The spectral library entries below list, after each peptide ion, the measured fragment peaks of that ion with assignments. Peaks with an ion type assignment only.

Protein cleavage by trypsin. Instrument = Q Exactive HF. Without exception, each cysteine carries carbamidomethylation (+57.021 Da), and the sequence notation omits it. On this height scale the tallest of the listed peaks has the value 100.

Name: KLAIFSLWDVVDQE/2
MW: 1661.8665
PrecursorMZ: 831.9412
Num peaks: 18
120.0801 33 immonium F
130.0500 11 y1-H2O
148.0593 14 y1
159.0907 20 immonium W
187.1069 18 internal-DV-CO
215.1011 38 internal-DV
244.0914 100 internal-DQ
258.1074 89 y2-H2O
259.0911 72 y2-NH3
276.1186 16 y2
302.1119 17 internal-WD
374.1161 50 y3-NH3
391.1428 14 y3
426.3007 19 b4
573.3766 12 b5
773.4797 14 b7
1074.5817 49 b9
1173.6473 44 b10
ID confidence: 0.99